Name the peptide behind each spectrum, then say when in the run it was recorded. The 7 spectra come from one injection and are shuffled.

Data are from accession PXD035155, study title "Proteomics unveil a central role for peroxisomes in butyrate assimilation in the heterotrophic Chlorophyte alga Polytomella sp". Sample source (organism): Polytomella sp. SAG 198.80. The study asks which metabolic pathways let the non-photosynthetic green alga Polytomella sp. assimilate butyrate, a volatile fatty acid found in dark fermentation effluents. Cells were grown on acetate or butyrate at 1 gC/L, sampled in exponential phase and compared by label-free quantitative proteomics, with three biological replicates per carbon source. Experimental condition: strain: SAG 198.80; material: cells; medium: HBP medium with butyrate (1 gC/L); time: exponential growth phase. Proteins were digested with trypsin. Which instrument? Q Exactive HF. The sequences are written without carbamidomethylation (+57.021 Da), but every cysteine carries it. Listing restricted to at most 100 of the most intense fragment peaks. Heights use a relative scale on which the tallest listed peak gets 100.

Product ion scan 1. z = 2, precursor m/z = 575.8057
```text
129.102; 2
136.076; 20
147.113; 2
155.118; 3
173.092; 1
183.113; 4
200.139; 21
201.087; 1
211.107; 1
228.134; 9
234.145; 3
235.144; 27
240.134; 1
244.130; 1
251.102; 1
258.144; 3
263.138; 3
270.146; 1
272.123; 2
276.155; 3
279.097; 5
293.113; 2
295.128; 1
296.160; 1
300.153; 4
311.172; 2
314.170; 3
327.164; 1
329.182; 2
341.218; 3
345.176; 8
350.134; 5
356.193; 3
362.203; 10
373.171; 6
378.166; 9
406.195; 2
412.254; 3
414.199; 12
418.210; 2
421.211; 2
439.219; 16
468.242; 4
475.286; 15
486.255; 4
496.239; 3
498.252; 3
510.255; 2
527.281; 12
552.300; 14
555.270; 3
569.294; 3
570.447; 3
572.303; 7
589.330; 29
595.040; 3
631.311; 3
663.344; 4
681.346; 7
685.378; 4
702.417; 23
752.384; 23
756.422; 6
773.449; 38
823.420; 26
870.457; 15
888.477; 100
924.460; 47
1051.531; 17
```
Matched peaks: 129.102 -> y1-H2O | 136.076 -> imm. Y | 147.113 -> y1 | 200.139 -> int LN-CO | 228.134 -> int LN | 234.145 -> y2 | 235.144 -> a2 | 251.102 -> int YD-CO | 263.138 -> b2 | 279.097 -> int YD | 300.153 -> int DAL | 311.172 -> int LQS-H2O | 329.182 -> int LQS | 341.218 -> int LNL | 345.176 -> y3-NH3 | 350.134 -> int YDA | 356.193 -> int NLQ | 362.203 -> y3 | 378.166 -> b3 | 412.254 -> int ALNL | 414.199 -> int DALN | 475.286 -> y4 | 572.303 -> y5-NH3 | 589.330 -> y5 | 702.417 -> y6 | 756.422 -> y7-NH3 | 773.449 -> y7 | 888.477 -> y8 | 1051.531 -> y9
Putative peptide: VYDALNLQSK
Confidence in the match: 99%
Other candidates: none found
Eluted at 20.3 min

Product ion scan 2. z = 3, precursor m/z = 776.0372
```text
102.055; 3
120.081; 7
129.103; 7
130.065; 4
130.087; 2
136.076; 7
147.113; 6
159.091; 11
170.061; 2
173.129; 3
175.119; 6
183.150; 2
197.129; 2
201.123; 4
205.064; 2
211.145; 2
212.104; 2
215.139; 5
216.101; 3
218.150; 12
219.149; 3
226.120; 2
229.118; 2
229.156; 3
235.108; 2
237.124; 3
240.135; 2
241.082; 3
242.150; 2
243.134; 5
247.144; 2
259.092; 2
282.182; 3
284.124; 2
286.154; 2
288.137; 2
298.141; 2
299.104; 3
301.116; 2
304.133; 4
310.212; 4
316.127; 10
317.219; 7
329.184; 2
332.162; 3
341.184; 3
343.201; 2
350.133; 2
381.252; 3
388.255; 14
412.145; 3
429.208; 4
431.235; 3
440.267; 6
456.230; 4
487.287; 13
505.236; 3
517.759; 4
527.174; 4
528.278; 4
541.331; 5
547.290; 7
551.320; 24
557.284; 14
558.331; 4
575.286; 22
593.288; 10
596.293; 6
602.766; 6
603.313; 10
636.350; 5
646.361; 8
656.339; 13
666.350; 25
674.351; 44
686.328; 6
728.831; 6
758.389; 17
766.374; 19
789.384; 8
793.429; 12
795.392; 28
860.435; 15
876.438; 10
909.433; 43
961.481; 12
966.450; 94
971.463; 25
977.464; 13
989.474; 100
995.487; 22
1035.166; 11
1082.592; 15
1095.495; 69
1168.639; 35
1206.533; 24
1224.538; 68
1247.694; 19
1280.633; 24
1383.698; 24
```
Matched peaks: 102.055 -> imm. E | 129.103 -> y1-H2O | 130.087 -> y1-NH3 | 136.076 -> imm. Y | 147.113 -> y1 | 159.091 -> imm. W | 201.123 -> y2-NH3 | 215.139 -> int EI-CO | 218.150 -> y2 | 226.120 -> b2-H2O | 235.108 -> int YA | 241.082 -> int EE-H2O | 242.150 -> int AVA | 243.134 -> int EI | 259.092 -> int EE | 286.154 -> int VW | 288.137 -> int WE-CO | 301.116 -> int EGN | 316.127 -> int WE | 317.219 -> y3 | 332.162 -> int SIM | 350.133 -> int DYA | 388.255 -> y4 | 431.235 -> int SIMV | 528.278 -> int VWEI | 547.290 -> a5 | 551.320 -> y5 | 575.286 -> b5 | 646.361 -> a6 | 656.339 -> b6-H2O | 666.350 -> y6 | 674.351 -> b6 | 795.392 -> y7 | 860.435 -> b7 | 909.433 -> y8 | 961.481 -> a8 | 966.450 -> y9 | 971.463 -> b8-H2O | 989.474 -> b8 | 1095.495 -> y10 | 1206.533 -> y11-H2O | 1224.538 -> y11
Putative peptide: DKSIMVWEIEEGNEDYAVAK
Confidence in the match: 99%
Other candidates: none found
Eluted at 38.8 min

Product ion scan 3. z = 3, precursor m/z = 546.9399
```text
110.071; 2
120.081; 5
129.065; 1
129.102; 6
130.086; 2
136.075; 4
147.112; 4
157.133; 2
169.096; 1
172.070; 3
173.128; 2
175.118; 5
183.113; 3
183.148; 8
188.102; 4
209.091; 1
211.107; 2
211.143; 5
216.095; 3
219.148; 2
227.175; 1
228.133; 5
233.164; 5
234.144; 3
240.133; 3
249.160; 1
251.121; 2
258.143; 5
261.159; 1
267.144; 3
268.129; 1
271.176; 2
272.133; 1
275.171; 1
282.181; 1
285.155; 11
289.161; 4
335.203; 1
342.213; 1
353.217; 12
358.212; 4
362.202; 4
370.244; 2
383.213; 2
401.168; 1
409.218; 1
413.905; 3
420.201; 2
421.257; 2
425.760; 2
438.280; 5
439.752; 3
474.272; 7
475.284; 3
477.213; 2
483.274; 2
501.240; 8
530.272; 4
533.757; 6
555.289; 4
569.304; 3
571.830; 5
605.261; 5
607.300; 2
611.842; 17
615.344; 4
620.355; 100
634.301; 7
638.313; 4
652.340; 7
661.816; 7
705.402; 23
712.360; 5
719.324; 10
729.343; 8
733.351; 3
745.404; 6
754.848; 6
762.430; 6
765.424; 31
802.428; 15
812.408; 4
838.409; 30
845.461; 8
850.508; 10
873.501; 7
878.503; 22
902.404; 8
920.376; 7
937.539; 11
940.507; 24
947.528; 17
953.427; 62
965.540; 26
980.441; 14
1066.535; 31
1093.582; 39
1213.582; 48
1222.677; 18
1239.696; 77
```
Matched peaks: 120.081 -> imm. F | 129.102 -> y1-H2O | 130.086 -> y1-NH3 | 147.112 -> y1 | 188.102 -> a2 | 216.095 -> b2 | 234.144 -> y2 | 285.155 -> a3 | 358.212 -> int PIF | 477.213 -> y8²⁺ | 533.757 -> y9²⁺ | 555.289 -> b5-H2O | 607.300 -> y10²⁺ | 652.340 -> y5 | 712.360 -> y12²⁺ | 838.409 -> y7 | 953.427 -> y8 | 1213.582 -> y10
Putative peptide: NTPIFIDGEFRDSK
Confidence in the match: 99%
Other candidates: none found
Eluted at 27.0 min

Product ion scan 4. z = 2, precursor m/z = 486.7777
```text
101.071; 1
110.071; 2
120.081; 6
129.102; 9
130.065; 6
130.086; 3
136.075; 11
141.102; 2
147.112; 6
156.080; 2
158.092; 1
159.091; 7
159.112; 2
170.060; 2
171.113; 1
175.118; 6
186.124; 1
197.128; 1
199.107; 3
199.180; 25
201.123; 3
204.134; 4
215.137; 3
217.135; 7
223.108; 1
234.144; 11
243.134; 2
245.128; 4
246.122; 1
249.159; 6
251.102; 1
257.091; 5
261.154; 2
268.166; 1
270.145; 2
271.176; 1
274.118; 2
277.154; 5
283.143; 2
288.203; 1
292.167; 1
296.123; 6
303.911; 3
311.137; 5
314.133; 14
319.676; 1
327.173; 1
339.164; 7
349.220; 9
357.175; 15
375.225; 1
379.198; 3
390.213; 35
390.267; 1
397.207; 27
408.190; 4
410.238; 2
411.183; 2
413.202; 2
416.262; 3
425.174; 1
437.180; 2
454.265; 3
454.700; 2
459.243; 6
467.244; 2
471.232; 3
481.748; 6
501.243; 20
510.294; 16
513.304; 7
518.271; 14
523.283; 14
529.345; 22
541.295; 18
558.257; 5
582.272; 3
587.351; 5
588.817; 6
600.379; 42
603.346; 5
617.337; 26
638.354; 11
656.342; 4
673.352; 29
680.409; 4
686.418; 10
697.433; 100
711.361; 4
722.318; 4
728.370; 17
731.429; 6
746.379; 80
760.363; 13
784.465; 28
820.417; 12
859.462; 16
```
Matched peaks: 101.071 -> imm. Q | 129.102 -> y1-H2O | 130.086 -> y1-NH3 | 147.112 -> y1 | 159.091 -> imm. W | 186.124 -> y2-H2O | 199.180 -> a2 | 204.134 -> y2 | 339.164 -> int EVQ-H2O | 357.175 -> int EVQ | 390.213 -> y3 | 471.232 -> int VQWG | 501.243 -> y4-NH3 | 518.271 -> y4 | 617.337 -> y5 | 728.370 -> y6-H2O | 746.379 -> y6 | 859.462 -> y7
Putative peptide: LIEVQWGK
Confidence in the match: 99%
Other candidates: none found
Probable second peptide in the scan: KVPESPFYLYSK [z=3] - 234.144 -> y2 | 397.207 -> y3 | 454.265 -> b4 | 510.294 -> y4 | 541.295 -> b5 | 673.352 -> y5 | 820.417 -> y6
Eluted at 27.6 min

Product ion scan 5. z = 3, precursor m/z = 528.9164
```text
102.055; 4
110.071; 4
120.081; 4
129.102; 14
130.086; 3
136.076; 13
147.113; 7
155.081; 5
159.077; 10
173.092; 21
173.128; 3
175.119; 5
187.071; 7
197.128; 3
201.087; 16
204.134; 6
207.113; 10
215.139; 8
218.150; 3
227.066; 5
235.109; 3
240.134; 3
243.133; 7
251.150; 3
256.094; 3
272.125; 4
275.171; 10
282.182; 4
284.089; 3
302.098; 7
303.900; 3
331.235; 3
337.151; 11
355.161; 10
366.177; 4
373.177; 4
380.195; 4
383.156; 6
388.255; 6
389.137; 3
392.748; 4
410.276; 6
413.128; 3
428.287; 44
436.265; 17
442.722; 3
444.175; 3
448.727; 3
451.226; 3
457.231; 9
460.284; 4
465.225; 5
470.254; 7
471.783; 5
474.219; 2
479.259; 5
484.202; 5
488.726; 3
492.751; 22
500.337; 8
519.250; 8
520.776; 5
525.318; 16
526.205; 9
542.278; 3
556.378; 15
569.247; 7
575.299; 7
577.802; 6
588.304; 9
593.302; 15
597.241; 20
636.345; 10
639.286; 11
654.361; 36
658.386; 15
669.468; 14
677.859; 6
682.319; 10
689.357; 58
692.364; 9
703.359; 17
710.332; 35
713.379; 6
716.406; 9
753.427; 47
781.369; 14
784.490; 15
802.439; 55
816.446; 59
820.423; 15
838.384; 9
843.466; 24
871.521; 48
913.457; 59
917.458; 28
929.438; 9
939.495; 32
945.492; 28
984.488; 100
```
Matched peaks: 102.055 -> imm. E | 110.071 -> imm. H | 129.102 -> y1-H2O | 130.086 -> y1-NH3 | 147.113 -> y1 | 173.092 -> a2 | 201.087 -> b2 | 204.134 -> y2 | 272.125 -> int DGV | 275.171 -> y3 | 284.089 -> int EDG-H2O | 302.098 -> int EDG | 366.177 -> int VEH | 380.195 -> int EHI | 388.255 -> y4 | 457.231 -> y8²⁺ | 479.259 -> int VEHI | 492.751 -> y9²⁺ | 525.318 -> y5 | 526.205 -> int CVEH | 636.345 -> y6-H2O | 654.361 -> y6 | 753.427 -> y7 | 913.457 -> y8 | 984.488 -> y9
Putative peptide: AEEDGVACVEHIAGK
Confidence in the match: 99%
Other candidates: none found
Eluted at 18.1 min

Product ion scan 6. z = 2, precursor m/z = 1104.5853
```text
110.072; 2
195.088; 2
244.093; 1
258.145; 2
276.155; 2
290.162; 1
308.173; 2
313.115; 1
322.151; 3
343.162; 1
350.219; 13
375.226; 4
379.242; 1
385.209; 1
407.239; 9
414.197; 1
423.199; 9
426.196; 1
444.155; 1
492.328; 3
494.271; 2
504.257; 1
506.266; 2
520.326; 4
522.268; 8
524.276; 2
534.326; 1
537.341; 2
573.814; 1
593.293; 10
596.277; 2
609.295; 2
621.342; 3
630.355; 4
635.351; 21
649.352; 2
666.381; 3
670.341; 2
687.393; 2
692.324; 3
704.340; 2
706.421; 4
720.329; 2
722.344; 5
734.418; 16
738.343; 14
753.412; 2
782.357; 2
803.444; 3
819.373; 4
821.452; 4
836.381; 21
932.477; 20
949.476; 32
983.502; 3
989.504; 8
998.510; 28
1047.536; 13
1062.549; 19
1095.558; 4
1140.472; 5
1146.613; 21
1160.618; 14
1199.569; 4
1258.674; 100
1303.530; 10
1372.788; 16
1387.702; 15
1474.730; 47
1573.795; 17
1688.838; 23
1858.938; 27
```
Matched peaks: 110.072 -> imm. H | 195.088 -> int HG | 244.093 -> int NE | 258.145 -> y2-H2O | 276.155 -> y2 | 308.173 -> int HGL | 350.219 -> b3 | 375.226 -> y3 | 379.242 -> a4 | 385.209 -> int GLDV | 407.239 -> b4 | 423.199 -> int HGLD | 492.328 -> a5 | 506.266 -> y4 | 520.326 -> b5 | 524.276 -> b10²⁺ | 537.341 -> int PVLLN | 573.814 -> b11²⁺ | 593.293 -> y5 | 621.342 -> b12-H2O²⁺ | 630.355 -> b12²⁺ | 635.351 -> b6 | 666.381 -> int PVLLNE | 704.340 -> y6-H2O | 706.421 -> a7 | 722.344 -> y6 | 734.418 -> b7 | 803.444 -> b8-H2O | 821.452 -> b8 | 836.381 -> y7 | 932.477 -> b9-H2O | 949.476 -> y8 | 989.504 -> y18-H2O²⁺ | 998.510 -> y18²⁺ | 1047.536 -> b10 | 1062.549 -> y9 | 1095.558 -> precursor-H2O²⁺ | 1146.613 -> b11 | 1258.674 -> y11 | 1372.788 -> b13 | 1387.702 -> y12 | 1474.730 -> y13 | 1573.795 -> y14 | 1688.838 -> y15 | 1858.938 -> y17
Putative peptide: IVHGLDVSEPVLLNESMVEK
Confidence in the match: 99%
Other candidates: none found
Eluted at 38.6 min

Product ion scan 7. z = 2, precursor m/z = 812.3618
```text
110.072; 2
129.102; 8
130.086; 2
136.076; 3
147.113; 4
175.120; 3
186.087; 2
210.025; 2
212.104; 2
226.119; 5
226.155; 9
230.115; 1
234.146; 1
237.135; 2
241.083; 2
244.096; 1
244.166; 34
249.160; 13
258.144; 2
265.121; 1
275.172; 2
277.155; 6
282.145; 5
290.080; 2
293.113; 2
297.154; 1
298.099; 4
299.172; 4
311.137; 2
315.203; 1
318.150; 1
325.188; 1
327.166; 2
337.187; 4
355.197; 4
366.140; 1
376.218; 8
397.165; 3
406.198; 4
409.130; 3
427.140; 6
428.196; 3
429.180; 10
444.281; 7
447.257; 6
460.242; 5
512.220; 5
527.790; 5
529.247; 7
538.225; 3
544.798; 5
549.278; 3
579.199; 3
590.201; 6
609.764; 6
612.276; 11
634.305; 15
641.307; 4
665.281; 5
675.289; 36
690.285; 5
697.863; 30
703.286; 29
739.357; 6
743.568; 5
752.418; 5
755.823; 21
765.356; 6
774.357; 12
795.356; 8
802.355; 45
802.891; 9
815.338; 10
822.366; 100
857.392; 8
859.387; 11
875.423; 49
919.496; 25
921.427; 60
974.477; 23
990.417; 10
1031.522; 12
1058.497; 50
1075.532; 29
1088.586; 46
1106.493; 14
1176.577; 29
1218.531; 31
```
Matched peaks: 110.072 -> imm. H | 129.102 -> y1-H2O | 130.086 -> y1-NH3 | 136.076 -> imm. Y | 147.113 -> y1 | 226.155 -> y2-H2O | 237.135 -> int HV | 244.166 -> y2 | 249.160 -> a2 | 277.155 -> b2 | 290.080 -> int EC | 293.113 -> int YE | 298.099 -> int CH | 355.197 -> y3-H2O | 397.165 -> int CHV | 406.198 -> b3 | 409.130 -> int ECH-H2O | 427.140 -> int ECH | 460.242 -> y4 | 590.201 -> int YECH | 609.764 -> y11²⁺ | 634.305 -> y6 | 665.281 -> y12-H2O²⁺ | 675.289 -> a5 | 703.286 -> b5 | 755.823 -> y13²⁺ | 774.357 -> a6 | 802.355 -> b6 | 822.366 -> y8 | 859.387 -> b7 | 921.427 -> y9 | 990.417 -> b8 | 1058.497 -> y10 | 1218.531 -> y11
Putative peptide: IYECHVGMSSSEPK
Confidence in the match: 99%
Other candidates: none found
Eluted at 11.6 min